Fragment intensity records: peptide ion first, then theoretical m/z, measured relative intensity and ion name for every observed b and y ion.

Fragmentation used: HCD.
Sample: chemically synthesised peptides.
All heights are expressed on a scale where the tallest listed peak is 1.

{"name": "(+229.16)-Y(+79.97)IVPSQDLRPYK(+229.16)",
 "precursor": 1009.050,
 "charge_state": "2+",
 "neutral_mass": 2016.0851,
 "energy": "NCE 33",
 "masses": [376.276,473.200,586.284,636.392,666.877,685.352,691.358,821.416,905.577,1112.523,1332.747,1381.708,1431.816,1544.900],
 "heights": [0.410,0.240,0.350,0.400,0.160,0.890,0.080,0.080,1.000,0.610,0.690,0.120,0.080,0.070],
 "assignment": ["y1","b1","b2","y3","y9^2","b3","b9^2","b11^2","y5","b7","y9","b9","y10","y11"]}

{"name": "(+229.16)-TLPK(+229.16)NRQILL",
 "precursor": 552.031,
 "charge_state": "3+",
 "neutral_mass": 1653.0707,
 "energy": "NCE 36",
 "masses": [132.102,245.186,331.218,444.302,449.810,506.831,584.882,605.895,648.911,662.437,705.453,761.995],
 "heights": [0.200,0.400,0.489,0.755,0.733,0.400,0.533,1.000,0.111,0.511,0.400,0.222],
 "assignment": ["y1","y2","b1","b2","b4^2","b5^2","b6^2","y8^2","b7^2","y9^2","b8^2","b9^2"]}

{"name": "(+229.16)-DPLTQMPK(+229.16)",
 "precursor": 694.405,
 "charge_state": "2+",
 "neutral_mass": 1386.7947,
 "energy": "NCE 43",
 "masses": [345.197,376.276,442.250,473.328,555.334,604.369,656.382,732.428,784.440,833.475,915.481,1043.612],
 "heights": [1.000,0.210,0.120,0.750,0.100,0.080,0.070,0.020,0.110,0.030,0.030,0.030],
 "assignment": ["b1","y1","b2","y2","b3","y3","b4","y4","b5","y5","b6","y7"]}

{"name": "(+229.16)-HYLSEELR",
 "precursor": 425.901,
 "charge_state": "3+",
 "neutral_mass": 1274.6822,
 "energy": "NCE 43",
 "masses": [175.119,184.118,265.650,288.203,367.229,417.246,530.292,546.288,633.320,746.404],
 "heights": [0.350,0.080,0.010,0.280,1.000,0.080,0.140,0.050,0.160,0.030],
 "assignment": ["y1","b1^2","b2^2","y2","b1","y3","b2","y4","y5","y6"]}

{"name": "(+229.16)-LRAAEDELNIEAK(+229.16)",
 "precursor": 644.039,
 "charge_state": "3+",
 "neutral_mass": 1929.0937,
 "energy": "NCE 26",
 "masses": [250.181,345.223,376.276,385.740,402.245,443.253,447.313,507.775,564.317,576.355,621.338,677.880,689.440,742.401,777.920,803.482,885.499,916.567,1014.542,1045.609,1127.626,1241.669],
 "heights": [0.010,0.050,0.180,0.060,0.020,0.580,0.480,0.250,0.340,0.730,1.000,0.530,0.180,0.340,0.070,0.110,0.010,0.030,0.040,0.080,0.050,0.070],
 "assignment": ["b2^2","y4^2","y1","b5^2","y5^2","b6^2","y2","b7^2","b8^2","y3","b9^2","b10^2","y4","b11^2","b12^2","y5","b6","y6","b7","y7","b8","b9"]}

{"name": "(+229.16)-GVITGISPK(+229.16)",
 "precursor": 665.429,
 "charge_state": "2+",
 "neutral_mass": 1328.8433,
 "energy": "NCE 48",
 "masses": [287.192,376.276,386.260,473.328,499.344,560.361,600.392,657.413,673.445,730.466,770.497,831.514,857.529],
 "heights": [0.960,0.340,1.000,0.580,0.310,0.160,0.200,0.330,0.020,0.040,0.050,0.030,0.030],
 "assignment": ["b1","y1","b2","y2","b3","y3","b4","b5","y4","y5","b6","y6","b7"]}

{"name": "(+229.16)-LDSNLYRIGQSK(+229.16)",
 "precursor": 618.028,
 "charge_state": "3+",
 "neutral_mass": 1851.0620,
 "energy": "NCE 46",
 "masses": [232.158,343.254,376.276,458.281,459.290,463.308,545.313,546.306,591.366,597.364,631.359,648.388,654.385,659.356,695.388,697.901,738.904,755.415,761.472,772.440,935.504],
 "heights": [0.030,0.270,0.420,0.620,0.160,0.440,0.280,0.140,0.130,0.030,0.310,0.610,0.030,1.000,0.030,0.270,0.040,0.090,0.270,0.420,0.140],
 "assignment": ["y2^2","b1","y1","b2","y6^2","y2","b3","b7^2","y3","y8^2","b9^2","y4","y9^2","b4","b10^2","y10^2","b11^2","y11^2","y5","b5","b6"]}

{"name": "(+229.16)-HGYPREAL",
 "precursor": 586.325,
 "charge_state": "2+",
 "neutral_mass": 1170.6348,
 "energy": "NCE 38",
 "masses": [132.102,203.139,367.229,420.738,424.251,485.259,520.777,585.336,587.314,748.399,805.420],
 "heights": [0.090,0.130,0.380,0.430,0.260,0.240,0.110,0.280,1.000,0.060,0.940],
 "assignment": ["y1","y2","b1","b5^2","b2","b6^2","b7^2","y5","b3","y6","y7"]}

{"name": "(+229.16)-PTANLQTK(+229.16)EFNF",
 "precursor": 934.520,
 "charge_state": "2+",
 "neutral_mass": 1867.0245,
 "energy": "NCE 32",
 "masses": [428.271,499.308,613.351,628.348,656.903,721.424,726.435,794.959,851.980,854.493,913.498,955.541,1014.546,1142.604,1255.688,1369.731,1440.768,1541.816],
 "heights": [0.196,0.228,0.370,0.076,0.283,0.783,0.185,0.511,1.000,0.239,0.217,0.163,0.380,0.272,0.239,0.239,0.228,0.152],
 "assignment": ["b2","b3","b4","y8^2","b8^2","b9^2","b5","b10^2","b11^2","b6","y5","b7","y6","y7","y8","y9","y10","y11"]}

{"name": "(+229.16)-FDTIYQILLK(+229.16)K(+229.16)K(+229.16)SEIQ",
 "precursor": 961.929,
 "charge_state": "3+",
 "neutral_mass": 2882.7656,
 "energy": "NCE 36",
 "masses": [147.076,260.160,377.239,492.266,593.313,706.397,774.508,831.050,833.493,847.518,869.461,887.592,944.134,997.519,1008.163,1026.147,1089.695,1110.603,1146.237,1190.751,1196.761,1223.687,1336.771,1774.177],
 "heights": [0.148,0.037,0.482,1.000,0.445,0.518,0.111,0.185,0.259,0.111,0.296,0.148,0.111,0.482,0.148,0.111,0.222,0.259,0.111,0.185,0.259,0.148,0.074,0.037],
 "assignment": ["y1","y2","b1","b2","b3","b4","y7^2","y8^2","y5","b10^2","b5","y9^2","y10^2","b6","y11^2","b11^2","y12^2","b7","y13^2","y6","y14^2","b8","b9","y9"]}